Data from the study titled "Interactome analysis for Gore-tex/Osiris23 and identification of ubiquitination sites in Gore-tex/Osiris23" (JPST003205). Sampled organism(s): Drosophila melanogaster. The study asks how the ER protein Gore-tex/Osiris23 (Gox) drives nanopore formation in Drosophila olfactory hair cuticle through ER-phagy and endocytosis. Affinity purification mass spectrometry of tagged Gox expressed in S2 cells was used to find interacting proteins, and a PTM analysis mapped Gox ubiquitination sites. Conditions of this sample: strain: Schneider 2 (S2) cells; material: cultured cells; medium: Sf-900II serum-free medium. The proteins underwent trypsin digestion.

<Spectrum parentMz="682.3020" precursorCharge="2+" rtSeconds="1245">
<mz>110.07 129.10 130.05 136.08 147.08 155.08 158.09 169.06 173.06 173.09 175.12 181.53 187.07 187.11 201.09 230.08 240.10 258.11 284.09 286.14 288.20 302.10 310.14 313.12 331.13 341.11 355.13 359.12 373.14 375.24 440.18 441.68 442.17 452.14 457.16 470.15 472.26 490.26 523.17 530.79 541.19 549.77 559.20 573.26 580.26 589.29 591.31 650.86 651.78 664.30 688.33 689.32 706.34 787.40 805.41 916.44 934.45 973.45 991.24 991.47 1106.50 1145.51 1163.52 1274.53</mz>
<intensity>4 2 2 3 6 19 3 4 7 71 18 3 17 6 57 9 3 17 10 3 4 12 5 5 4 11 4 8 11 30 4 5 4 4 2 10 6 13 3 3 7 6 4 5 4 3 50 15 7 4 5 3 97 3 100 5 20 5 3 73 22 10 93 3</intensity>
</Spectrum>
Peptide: AEGDGEVDTDSIR (firm)
Precursor mass error: -0.3 ppm | Matched intensity: 84% | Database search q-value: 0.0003 | Protein's organism: Drosophila melanogaster | Observed mass: 1362.589 Da
Fragment ions: [(158.09, "y1-NH3"), (169.06, "int(EG-H2O)"), (173.06, "int(GD)"), (173.09, "a2"), (175.12, "y1"), (187.07, "int(EG)"), (201.09, "b2"), (230.08, "int(GDG)"), (240.10, "b3-H2O"), (258.11, "b3"), (284.09, "int(EGD-H2O)"), (286.14, "int(GEV)"), (288.20, "y2"), (302.10, "int(EGD)"), (355.13, "b4-H2O"), (359.12, "int(EGDG)"), (373.14, "b4"), (375.24, "y3"), (472.26, "y4-H2O"), (490.26, "y4"), (541.19, "b6-H2O"), (559.20, "b6"), (573.26, "y11-H2O²⁺"), (591.31, "y5"), (688.33, "y6-H2O"), (689.32, "y6-NH3"), (706.34, "y6"), (787.40, "y7-H2O"), (805.41, "y7"), (916.44, "y8-H2O"), (934.45, "y8"), (973.45, "y9-H2O"), (991.47, "y9"), (1106.50, "y10"), (1145.51, "y11-H2O"), (1163.52, "y11")]